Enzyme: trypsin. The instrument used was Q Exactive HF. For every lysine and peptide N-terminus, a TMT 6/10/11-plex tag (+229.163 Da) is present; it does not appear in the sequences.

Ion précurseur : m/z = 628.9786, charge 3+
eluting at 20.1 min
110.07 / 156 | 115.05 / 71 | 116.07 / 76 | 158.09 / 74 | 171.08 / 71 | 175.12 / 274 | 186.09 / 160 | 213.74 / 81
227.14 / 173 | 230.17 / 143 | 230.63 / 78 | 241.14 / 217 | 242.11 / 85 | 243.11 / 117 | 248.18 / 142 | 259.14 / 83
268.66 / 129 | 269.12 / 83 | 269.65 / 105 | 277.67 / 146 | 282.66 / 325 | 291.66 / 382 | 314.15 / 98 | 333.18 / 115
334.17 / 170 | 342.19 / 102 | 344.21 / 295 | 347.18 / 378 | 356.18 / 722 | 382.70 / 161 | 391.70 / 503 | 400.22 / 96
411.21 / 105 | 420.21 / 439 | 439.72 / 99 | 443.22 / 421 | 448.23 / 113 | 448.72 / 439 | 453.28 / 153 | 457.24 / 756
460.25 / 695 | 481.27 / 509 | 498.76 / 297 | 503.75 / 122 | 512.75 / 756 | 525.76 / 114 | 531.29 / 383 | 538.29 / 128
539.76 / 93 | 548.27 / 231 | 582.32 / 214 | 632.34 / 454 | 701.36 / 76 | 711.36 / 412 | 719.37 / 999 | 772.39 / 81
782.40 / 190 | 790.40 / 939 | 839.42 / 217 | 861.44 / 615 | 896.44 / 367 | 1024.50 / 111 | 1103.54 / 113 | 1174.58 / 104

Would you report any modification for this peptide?
No.

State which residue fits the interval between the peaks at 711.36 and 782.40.
Here the gap is 71.04, a match for alanine (A) with its residue mass of 71.04.

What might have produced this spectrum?
NHTEAGGQAASTAPSTR
Posterior probability: 0.99
Also possible: nothing close

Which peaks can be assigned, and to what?
110.07 -> Imm-H; 115.05 -> internal GG; 158.09 -> y1-NH3; 175.12 -> y1; 186.09 -> internal GQ; 230.17 -> intact tag; 230.63 -> y4++; 241.14 -> b2++; 243.11 -> internal GGQ; 259.14 -> y2-NH3; 282.66 -> b3-H2O++; 291.66 -> b3++; 314.15 -> internal AGGQ; 344.21 -> b1; 347.18 -> b4-H2O++; 356.18 -> b4++; 382.70 -> b5-H2O++; 391.70 -> b5++; 411.21 -> b6-H2O++; 420.21 -> b6++; 439.72 -> b7-H2O++; 443.22 -> y4-NH3; 448.72 -> b7++; 453.28 -> a2; 460.25 -> y4; 481.27 -> b2; 503.75 -> b8-H2O++; 512.75 -> b8++; 531.29 -> y5; 539.76 -> b9-NH3++; 548.27 -> b9++; 582.32 -> b3; 632.34 -> y6; 701.36 -> y7-H2O; 711.36 -> b4; 719.37 -> y7; 772.39 -> y8-H2O; 782.40 -> b5; 790.40 -> y8; 839.42 -> b6; 861.44 -> y9; 896.44 -> b7; 1024.50 -> b8; 1103.54 -> y12; 1174.58 -> y13